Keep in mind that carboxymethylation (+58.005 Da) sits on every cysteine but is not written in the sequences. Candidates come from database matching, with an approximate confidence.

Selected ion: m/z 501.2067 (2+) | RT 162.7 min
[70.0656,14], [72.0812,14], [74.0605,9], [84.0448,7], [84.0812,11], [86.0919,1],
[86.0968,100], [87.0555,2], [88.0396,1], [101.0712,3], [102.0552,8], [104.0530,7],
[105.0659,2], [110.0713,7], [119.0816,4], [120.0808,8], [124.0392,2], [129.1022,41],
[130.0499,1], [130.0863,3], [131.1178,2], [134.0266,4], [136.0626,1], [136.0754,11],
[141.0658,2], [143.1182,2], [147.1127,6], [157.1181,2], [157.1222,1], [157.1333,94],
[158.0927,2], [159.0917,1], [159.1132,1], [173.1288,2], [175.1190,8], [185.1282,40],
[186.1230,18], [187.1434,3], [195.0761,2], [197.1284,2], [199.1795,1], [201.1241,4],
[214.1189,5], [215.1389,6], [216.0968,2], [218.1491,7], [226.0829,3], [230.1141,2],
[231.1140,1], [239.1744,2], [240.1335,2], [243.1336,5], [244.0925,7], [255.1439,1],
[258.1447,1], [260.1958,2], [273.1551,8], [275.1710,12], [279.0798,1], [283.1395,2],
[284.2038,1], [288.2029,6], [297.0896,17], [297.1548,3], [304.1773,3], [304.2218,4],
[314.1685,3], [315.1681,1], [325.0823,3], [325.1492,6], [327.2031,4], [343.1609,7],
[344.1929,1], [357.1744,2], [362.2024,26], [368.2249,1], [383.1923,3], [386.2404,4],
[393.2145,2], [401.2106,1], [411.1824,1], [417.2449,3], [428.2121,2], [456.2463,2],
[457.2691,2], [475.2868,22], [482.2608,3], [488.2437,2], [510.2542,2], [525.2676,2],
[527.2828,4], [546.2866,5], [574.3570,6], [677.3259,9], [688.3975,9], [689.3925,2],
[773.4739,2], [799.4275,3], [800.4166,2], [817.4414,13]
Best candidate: CYMEELR
Assignment confidence: 60%
Runners-up: anything else 40%
Assignments: 86.0968 is immonium L/I, 297.0896 is a2+, 136.0754 is immonium Y, 677.3259 is y5+, 175.1190 is y1+, 102.0552 is immonium E, 84.0448 is immonium E-H2O, 104.0530 is immonium M, 288.2029 is y2+, 546.2866 is y4+, 134.0266 is a1+, 417.2449 is y3+, 325.0823 is b2+, 158.0927 is y1-NH3+

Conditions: Species in the dataset: Callithrix jacchus and Mus musculus. Recorded for this sample: health: normal; time: adult; extract: postsynaptic density fraction. The proteins had been digested by trypsin. Data were collected with HCD fragmentation on Q Exactive HF-X.